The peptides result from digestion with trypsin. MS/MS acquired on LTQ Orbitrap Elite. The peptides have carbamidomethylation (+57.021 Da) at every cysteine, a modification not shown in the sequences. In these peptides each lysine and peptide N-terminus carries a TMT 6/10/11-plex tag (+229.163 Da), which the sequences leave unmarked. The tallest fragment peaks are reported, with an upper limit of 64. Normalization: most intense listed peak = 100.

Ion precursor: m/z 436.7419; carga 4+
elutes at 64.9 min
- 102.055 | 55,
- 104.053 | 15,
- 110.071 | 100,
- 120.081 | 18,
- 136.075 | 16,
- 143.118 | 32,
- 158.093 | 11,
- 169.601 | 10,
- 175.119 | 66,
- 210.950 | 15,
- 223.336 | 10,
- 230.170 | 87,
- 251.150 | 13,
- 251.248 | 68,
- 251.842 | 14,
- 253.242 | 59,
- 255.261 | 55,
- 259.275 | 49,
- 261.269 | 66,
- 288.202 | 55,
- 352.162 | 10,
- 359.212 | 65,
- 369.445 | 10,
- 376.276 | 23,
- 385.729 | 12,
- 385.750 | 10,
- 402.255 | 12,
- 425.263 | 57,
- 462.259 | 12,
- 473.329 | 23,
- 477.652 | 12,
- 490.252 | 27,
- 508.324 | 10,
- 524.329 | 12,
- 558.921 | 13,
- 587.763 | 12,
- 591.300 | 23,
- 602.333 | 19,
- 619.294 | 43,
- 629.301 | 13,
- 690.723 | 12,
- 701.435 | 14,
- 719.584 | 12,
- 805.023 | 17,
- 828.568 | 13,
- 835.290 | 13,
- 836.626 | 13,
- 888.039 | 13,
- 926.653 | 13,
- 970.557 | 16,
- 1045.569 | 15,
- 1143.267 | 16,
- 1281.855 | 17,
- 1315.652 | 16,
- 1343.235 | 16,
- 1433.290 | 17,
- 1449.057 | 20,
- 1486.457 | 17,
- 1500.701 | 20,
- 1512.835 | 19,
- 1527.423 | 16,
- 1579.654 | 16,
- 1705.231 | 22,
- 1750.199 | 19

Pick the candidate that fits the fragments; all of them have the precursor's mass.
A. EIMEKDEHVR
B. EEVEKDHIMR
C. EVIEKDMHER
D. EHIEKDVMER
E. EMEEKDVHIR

Candidate E.

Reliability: confident, 99%
What each peak is: 102.06 E immonium; 104.05 M immonium; 110.07 H immonium; 158.09 y1-NH3; 175.12 y1; 230.17 intact tag; 288.20 y2; 352.16 int. DVH; 359.21 b1; 425.26 y3; 462.26 a2; 490.25 b2; 524.33 y4; 591.30 a3; 602.33 int. EKD; 619.29 b3